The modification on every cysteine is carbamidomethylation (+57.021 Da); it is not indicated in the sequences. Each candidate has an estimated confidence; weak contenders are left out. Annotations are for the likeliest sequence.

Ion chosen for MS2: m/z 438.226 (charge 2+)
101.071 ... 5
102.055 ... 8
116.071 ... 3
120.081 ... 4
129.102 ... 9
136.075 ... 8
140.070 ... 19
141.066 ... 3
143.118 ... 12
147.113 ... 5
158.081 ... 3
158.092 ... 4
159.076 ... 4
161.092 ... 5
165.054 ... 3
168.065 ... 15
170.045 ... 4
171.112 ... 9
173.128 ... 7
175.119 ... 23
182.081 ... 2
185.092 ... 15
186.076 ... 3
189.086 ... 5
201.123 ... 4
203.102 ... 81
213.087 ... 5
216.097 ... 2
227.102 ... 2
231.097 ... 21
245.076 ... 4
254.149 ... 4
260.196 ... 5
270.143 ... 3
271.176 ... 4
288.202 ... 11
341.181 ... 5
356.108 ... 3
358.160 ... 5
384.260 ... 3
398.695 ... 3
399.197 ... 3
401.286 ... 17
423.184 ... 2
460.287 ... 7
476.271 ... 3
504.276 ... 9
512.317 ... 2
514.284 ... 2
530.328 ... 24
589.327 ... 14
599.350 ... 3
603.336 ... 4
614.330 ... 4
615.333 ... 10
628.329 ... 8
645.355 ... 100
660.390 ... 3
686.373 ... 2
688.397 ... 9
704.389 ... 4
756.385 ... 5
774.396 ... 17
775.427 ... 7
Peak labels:
| m/z | ion |
|---|---|
| 175.119 | y1 |
| 288.202 | y2 |
| 401.286 | y3 |
| 645.355 | y5 |
| 774.396 | y6 |
| 231.097 | b2 |
| 158.092 | y1-NH3 |
| 271.176 | y2-NH3 |
| 384.260 | y3-NH3 |
| 628.329 | y5-NH3 |
| 756.385 | y6-H2O |
| 213.087 | b2-H2O |
| 203.102 | a2 |
| 245.076 | int(ED) |
| 358.160 | int(EDI) |
| 102.055 | E immonium |
Proposed sequence: TEEDILR
How sure: 80%
Not ruled out: TEDEILR (15%)
Observed mass: 874.437 Da
Likely interfering peptide: TSVETALR (2+), giving b2 189.086, y4 460.287, y5 589.327, y6 688.397, y7 775.427

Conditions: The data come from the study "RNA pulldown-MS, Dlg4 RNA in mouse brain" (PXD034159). Organism: Mus musculus. Conditions of this sample: material: brain lysate; extract: RNA pulldown eluate (biotin elution). For digestion, trypsin was used. These spectra were measured on Q Exactive HF.